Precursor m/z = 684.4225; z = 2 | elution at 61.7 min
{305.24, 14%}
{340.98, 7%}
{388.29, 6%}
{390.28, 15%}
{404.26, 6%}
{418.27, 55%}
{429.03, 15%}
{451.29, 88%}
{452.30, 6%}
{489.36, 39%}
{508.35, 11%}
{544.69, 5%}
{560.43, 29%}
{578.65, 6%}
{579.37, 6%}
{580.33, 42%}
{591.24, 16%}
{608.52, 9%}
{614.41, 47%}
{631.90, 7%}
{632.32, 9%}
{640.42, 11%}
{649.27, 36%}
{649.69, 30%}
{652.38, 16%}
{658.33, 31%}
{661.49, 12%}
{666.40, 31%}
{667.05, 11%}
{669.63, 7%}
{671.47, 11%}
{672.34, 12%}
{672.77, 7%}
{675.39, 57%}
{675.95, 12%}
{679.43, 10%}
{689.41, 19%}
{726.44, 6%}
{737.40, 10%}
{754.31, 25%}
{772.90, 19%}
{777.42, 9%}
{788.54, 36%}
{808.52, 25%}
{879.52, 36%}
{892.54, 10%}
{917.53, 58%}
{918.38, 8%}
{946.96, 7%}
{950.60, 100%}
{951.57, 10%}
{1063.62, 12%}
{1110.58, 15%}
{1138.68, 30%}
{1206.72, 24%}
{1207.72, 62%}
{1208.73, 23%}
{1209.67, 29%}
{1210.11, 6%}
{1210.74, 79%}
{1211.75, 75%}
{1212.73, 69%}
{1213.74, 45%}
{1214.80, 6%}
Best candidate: (+304.21)-LAAEVEK(+304.21), 0.99
PTMs: a TMTpro tag on the N-terminus and a TMTpro tag on K7 | Calculated mass: 1366.8317 Da | Mass error: -0.9 ppm | Bonds covered: 6 of 6 | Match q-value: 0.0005 | Protein match: KanY protein (KY5_6795, A0A291QK33) | Residues: 141-147 | Organism: Streptomyces formicae | Residues the ladder does not order: none
Ion assignments: {"a1": 390.28, "b1": 418.27, "y1": 451.29, "y1 isotope": 452.30, "b2": 489.36, "b3": 560.43, "y2": 580.33, "y3-H2O or a4": 661.49, "b4-H2O": 671.47, "parent-H2O 2+": 675.39, "y3": 679.43, "b4": 689.41, "b5": 788.54, "y4": 808.52, "y5": 879.52, "b6": 917.53, "b6 isotope": 918.38, "y6": 950.60, "y6 isotope": 951.57}

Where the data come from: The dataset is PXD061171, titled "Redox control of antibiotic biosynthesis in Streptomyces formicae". The origin of the sample is Streptomyces formicae. The protein sample was treated with trypsin for digestion. Run on Orbitrap Eclipse, fragmented with CID. Fragment masses are of low resolution, good to about 0.5 m/z.